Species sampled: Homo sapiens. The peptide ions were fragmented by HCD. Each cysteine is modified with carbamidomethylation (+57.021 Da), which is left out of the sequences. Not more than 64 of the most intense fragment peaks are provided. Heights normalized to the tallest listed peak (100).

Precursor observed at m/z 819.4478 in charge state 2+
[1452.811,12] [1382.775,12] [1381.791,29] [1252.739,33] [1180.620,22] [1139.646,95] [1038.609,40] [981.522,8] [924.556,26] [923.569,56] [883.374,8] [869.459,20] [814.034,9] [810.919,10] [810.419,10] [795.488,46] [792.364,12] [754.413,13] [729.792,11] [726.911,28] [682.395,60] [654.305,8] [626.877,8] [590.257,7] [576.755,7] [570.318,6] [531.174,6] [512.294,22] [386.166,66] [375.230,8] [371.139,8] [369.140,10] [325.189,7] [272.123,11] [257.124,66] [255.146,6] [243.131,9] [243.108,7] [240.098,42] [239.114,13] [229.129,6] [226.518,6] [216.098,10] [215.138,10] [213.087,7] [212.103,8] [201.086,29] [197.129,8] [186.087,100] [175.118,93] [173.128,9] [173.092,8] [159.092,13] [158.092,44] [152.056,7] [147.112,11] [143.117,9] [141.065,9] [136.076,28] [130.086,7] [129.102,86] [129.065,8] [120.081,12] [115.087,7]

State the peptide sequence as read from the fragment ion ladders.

The precursor at m/z 819.4478, charge 2+, has a neutral mass of 1636.881 Da.

y series, reading in from the C-terminus, initial value water plus a proton (19.018):
y1 175.118: +156.100 = R
y3 375.230: +200.112 = a gap that may be L/I + S, or T + V (this step gives no order)
y4 512.294: +137.064 = H
y6 682.395: +170.101 = a gap that may be A + V, or G + L/I (this step gives no order)
y7 795.488: +113.093 = L/I
y8 923.569: +128.081 = K
y9 1038.609: +115.040 = D
y10 1139.646: +101.037 = T
y11 1252.739: +113.093 = L/I
y12 1381.791: +129.052 = E
y13 1452.811: +71.020 = A
The last y ion falls 185.08 short of MH+, which corresponds to a gap that may be A + N, or G + Q (this step gives no order)

The b ions, taken from the N-terminus, build up from a proton (1.007):
b2 186.087: +185.080 = a gap that may be A + N, or G + Q (this step gives no order)
b3 257.124: +71.037 = A
b4 386.166: +129.042 = E

What the steps support is <gap 185.080>AELTDKL<gap 170.101>H<gap 200.112>R; they leave the rest open. Any L could be I.

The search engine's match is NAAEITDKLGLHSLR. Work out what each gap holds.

- NA: calculated 185.080, observed 185.080
- GL: calculated 170.106, observed 170.101
- SL: calculated 200.116, observed 200.112
Total: 1636.890 Da calculated, 1636.881 Da from the precursor.

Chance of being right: 0.99
Peak assignments: 158.092 [a2] | 173.092 [int(AE-CO)] | 175.118 [y1] | 186.087 [b2] | 197.129 [int(IT-H2O)] | 201.086 [int(AE)] | 215.138 [int(IT)] | 229.129 [a3] | 239.114 [b3-H2O] | 240.098 [b3-NH3] | 257.124 [b3] | 272.123 [int(AAE)] | 369.140 [b4-NH3] | 375.230 [y3] | 386.166 [b4] | 512.294 [y4] | 626.877 [y11 2+] | 682.395 [y6] | 726.911 [y13 2+] | 795.488 [y7] | 923.569 [y8] | 1038.609 [y9] | 1139.646 [y10] | 1252.739 [y11] | 1381.791 [y12] | 1452.811 [y13]